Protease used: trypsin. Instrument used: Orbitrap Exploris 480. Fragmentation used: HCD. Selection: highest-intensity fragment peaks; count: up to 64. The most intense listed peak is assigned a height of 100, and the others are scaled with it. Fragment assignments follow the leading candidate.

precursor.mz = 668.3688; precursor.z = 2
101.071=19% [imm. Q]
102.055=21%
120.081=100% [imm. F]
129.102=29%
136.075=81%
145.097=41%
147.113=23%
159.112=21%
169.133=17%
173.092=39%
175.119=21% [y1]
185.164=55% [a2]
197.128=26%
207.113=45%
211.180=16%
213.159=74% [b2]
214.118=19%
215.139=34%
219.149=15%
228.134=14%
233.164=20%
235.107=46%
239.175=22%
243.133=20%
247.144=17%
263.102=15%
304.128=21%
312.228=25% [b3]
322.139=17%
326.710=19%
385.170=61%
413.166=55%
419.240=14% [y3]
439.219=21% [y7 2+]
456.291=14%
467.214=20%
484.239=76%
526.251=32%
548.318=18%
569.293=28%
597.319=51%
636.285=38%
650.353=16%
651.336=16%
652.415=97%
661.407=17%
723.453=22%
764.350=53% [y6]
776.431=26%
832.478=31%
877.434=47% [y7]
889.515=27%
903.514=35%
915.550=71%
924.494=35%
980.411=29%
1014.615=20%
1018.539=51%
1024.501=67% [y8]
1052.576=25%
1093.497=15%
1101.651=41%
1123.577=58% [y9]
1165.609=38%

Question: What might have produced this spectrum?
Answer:
1) LVVFLQGC[Carbamidomethyl]PFR	0.99
Probable co-eluting peptide: YASVGDVIVVSVK/2 at m/z 668.38, with y1 = 147.113, b2 = 235.107, b3 = 322.139, y9 = 915.550, y10 = 1014.615, y11 = 1101.651